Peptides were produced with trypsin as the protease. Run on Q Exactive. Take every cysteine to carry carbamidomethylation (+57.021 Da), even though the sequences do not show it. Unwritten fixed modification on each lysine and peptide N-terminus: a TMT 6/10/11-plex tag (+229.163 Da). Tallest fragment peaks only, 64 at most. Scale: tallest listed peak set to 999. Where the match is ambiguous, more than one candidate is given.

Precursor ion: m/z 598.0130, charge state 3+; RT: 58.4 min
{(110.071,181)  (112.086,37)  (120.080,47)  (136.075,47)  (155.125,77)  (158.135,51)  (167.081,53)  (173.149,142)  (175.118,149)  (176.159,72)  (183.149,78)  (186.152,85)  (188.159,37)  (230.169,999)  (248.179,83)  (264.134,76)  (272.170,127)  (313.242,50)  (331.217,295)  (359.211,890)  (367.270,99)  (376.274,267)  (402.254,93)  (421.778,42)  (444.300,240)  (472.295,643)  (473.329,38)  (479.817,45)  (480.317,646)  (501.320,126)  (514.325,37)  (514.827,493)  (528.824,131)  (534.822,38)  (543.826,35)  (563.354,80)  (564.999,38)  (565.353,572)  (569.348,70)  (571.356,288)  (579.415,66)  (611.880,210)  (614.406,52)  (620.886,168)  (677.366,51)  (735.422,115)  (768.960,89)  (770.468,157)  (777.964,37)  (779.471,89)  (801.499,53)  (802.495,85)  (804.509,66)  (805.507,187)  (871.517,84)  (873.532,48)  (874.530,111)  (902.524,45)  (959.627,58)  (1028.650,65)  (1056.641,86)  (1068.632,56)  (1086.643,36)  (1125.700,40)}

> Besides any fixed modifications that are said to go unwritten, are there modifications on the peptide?
Reportable modification: yes; phosphorylation on S5.

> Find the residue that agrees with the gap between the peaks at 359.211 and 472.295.
Subtraction gives 113.084, which matches the residue mass of leucine or isoleucine (L/I) (113.084).

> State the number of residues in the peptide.
A total of 9 residues.

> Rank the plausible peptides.
  ELPPS[Phospho]PEKK: 0.99

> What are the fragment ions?
tag ion (230.17) | b1 (359.21) | y4^2 (480.32) | b2 (472.30) | p-H3PO4^3 (565.35) | y5-H3PO4^2 (514.83) | a1 (331.22) | y1 (376.27) | a2 (444.30) | y7-H3PO4^2 (611.88) | b5-H3PO4 (735.42) | y2^2 (367.27) | y6-H3PO4^2 (563.35) | b3 (569.35) | y5-H3PO4 (1028.65) | y4 (959.63) | y6-H3PO4 (1125.70)

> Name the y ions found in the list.
y1, y2 and y4.